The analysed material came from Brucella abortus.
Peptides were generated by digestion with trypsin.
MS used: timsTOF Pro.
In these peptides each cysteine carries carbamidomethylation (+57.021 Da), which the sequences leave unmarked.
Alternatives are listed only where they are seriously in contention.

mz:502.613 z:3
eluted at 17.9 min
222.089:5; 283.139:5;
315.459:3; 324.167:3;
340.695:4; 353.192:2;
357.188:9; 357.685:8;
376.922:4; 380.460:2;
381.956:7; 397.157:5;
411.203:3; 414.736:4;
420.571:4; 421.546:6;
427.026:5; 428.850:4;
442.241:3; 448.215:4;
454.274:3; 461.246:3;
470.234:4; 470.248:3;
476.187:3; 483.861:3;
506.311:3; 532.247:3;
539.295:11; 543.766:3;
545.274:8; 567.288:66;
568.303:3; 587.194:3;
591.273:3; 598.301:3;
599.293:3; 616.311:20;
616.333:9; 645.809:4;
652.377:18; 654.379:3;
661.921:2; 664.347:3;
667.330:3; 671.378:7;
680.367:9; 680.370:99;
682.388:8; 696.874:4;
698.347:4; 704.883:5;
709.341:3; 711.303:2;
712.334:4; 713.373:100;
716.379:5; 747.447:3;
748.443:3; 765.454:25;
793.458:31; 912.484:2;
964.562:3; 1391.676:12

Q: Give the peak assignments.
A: y4 545.274; y5 +A 616.311; y6 +P 713.373; y6^2 357.188; y12^2 704.883; b5 567.288; b6 +I 680.370; b6^2 340.695; b7 +I 793.458; y5-NH3 599.293; y11-H2O^2 652.377; b3-NH3 324.167; a5 539.295; int PAN 283.139; int SRPE 470.234

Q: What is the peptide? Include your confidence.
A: PSRPEIIPANQQR
Confidence: very high

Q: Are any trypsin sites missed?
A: The peptide contains none.

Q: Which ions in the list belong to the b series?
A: b5, b6 and b7.

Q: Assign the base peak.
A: That peak, m/z 713.373, is y6: the last 6 residues (PANQQR), charge 1+.

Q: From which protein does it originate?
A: Sulfate ABC transporter, sulfate-binding protein (BruAb1_0104, Q57FR4), residues 290 to 302.